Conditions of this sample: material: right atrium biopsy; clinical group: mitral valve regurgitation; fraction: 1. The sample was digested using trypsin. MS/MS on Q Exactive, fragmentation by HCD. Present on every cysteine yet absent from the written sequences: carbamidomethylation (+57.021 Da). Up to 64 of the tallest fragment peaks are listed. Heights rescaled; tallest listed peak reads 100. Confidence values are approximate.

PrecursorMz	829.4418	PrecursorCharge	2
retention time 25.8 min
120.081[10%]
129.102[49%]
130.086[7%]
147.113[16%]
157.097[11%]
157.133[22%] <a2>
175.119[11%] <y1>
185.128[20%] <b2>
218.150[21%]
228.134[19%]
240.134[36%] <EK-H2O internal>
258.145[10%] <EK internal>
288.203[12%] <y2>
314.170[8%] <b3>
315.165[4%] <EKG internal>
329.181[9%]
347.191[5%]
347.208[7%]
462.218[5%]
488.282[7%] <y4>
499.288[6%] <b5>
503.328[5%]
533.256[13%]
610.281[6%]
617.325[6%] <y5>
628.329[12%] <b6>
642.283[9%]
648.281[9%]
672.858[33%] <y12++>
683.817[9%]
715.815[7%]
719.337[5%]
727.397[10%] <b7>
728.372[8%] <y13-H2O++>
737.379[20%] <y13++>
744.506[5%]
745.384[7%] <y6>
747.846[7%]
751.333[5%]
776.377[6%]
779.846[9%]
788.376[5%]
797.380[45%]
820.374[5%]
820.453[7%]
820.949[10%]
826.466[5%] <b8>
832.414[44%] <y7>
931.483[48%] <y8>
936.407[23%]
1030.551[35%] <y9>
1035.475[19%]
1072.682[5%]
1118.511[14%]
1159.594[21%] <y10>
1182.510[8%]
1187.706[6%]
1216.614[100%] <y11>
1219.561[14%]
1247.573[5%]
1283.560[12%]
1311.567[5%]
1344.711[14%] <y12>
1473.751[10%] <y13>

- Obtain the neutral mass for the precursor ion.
  (m/z − 1.00728) × 2 = 1656.869 Da.

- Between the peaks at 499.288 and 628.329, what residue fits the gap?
  A gap of 129.041 fits glutamate (E), residue mass 129.043.

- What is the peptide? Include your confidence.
    AIEKGEVVSQEAELR, probability 99%

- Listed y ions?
  y1, y2, y4, y5, y6, y7, y8, y9, y10, y11, y12 and y13.

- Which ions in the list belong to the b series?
  b2, b3, b5, b6, b7 and b8.

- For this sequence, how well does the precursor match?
  +0.5 ppm, based on a calculated m/z of 829.4414.